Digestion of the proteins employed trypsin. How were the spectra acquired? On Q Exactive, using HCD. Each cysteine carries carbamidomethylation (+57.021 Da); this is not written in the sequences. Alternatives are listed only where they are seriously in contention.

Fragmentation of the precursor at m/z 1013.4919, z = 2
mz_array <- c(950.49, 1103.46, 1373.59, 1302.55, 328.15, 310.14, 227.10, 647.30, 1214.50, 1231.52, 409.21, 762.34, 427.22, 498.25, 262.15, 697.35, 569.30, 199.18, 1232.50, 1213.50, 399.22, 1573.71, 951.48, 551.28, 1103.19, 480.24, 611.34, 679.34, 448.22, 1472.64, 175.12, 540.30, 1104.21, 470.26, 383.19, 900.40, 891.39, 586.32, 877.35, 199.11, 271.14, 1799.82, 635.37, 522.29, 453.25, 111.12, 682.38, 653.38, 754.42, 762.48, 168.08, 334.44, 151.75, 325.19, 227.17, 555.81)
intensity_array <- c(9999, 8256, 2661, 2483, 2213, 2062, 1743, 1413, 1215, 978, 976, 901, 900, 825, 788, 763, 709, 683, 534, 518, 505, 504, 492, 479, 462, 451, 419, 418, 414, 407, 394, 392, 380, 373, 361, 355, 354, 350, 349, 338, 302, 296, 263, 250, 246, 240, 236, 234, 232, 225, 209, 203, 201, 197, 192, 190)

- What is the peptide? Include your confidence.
  LLPETVAAQPEDDAQGESR
ID confidence: 99%

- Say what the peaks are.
  1103.46 y10
1373.59 y13
1302.55 y12
328.15 int. PET
310.14 int. PET-H2O
227.10 int. PE
647.30 y6
1214.50 y11-NH3
1231.52 y11
762.34 y7
427.22 int. PETV
498.25 int. PETVA
262.15 y2
569.30 int. PETVAA
199.18 a2
1213.50 y11-H2O
1573.71 y15
448.22 y4
1472.64 y14
175.12 y1
900.40 y17^2
891.39 y17-H2O^2
877.35 y8
199.11 int. PE-CO
271.14 int. AAQ
1799.82 y17
635.37 b6-H2O
653.38 b6
227.17 b2